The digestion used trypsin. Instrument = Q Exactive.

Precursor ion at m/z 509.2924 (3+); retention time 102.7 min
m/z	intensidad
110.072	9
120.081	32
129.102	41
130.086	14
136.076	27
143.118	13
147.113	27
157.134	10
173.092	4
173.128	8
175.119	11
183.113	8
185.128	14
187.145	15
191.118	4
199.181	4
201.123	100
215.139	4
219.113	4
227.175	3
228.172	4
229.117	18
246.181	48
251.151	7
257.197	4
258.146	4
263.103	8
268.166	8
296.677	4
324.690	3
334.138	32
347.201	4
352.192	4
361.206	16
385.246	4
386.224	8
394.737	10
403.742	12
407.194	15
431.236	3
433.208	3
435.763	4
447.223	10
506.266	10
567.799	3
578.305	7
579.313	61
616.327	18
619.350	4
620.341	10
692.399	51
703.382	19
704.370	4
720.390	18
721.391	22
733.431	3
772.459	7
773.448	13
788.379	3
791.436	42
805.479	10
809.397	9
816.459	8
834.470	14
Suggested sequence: KKEYATILAFDVK
Chance of being right: 99%
PTMs: none
Chemical formula: C72H116N16O20
Calculated monoisotopic mass: 1524.8552 Da
Precursor error: +0.1 ppm
Intensity explained: 59%
Bonds covered: 8 of 12
Measured neutral mass: 1524.855 Da
Order taken from the database: E3-A5, A9-F10
Assigned peaks:
- y5, 579.313
- y6, 692.399
- y2, 246.181
- b2 2+, 129.102
- F immonium, 120.081
- int AFD, 334.138
- y1, 147.113
- Y immonium, 136.076
- b6, 721.391
- b6-H2O, 703.382
- y3, 361.206
- int TI-CO, 187.145
- b7, 834.470
- y1-NH3, 130.086
- int LA, 185.128
- int LAFD, 447.223
- y7, 805.479
- int LA-CO, 157.134
- b5, 620.341
- y7-NH3 2+, 394.737
- int FD, 263.103
- b7-H2O, 816.459
- int AF-CO, 191.118
- int IL-CO, 199.181
- b6-NH3, 704.370
- b6-H2O 2+, 352.192
- int AT, 173.092
- y2-H2O, 228.172
- b2, 257.197
- int KE, 258.146
- int AF, 219.113
- int TI, 215.139
- int AFDV, 433.208
- int IL, 227.175